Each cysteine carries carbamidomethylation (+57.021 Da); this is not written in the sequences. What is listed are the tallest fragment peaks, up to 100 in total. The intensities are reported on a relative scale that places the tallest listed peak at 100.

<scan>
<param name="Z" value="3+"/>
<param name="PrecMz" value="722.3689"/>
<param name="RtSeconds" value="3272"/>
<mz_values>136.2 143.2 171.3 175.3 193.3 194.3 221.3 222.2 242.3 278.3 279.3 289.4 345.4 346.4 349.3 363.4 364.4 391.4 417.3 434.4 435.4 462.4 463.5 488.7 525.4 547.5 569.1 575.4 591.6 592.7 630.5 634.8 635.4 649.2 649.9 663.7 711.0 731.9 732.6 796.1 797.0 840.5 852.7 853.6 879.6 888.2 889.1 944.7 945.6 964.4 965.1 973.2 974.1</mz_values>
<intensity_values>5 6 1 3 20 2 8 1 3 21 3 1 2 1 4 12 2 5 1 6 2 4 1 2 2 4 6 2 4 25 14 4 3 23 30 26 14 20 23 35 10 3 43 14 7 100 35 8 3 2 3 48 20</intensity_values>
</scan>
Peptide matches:
* GYGIALQHGSPYRDLFSQR (near certain)
Formula: C97H145N29O28
From protein: Glutamate receptor ionotropic, delta-1 (Grid1, Q61627)
Position in protein: 769-787
Protein's organism: Mus musculus
Neutral mass: 2164.085 Da
Stretches of unproven order: G1-Y2, G9-S10, P11-Q18
Labelled peaks:
175.3,y1
591.6,y9++
663.7,y11++
731.9,y12++
796.1,y13++
852.7,y14++
888.2,y15++
944.7,y16++
630.5,y16+++
973.2,y17++
649.2,y17+++
221.3,b2
278.3,b3
391.4,b4
462.4,b5
575.4,b6
840.5,b8
193.3,a2
363.4,a4
547.5,a6
592.7,y15+++ or b16+++
136.2,Y immonium
463.5,b5 13C

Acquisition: Sample from Mus musculus. The study maps proteins that bind the glutamate receptor delta-1 (GluD1) at developing synapses, to explain how it organises inhibitory synapses. GluD1 was immunoprecipitated from synaptic membrane fractions of postnatal day 15 mouse brains in three independent replicates, each compared with a control pull-down using total rabbit IgG. The sample: strain: Swiss; material: brain synaptic membrane fraction; time: postnatal day 15; extract: immunoprecipitation, on-bead tryptic digest. Digestion protease: trypsin. Spectra were acquired by HCD fragmentation; the instrument was Orbitrap Fusion Lumos. MS2 resolution: low (0.5 m/z tolerance).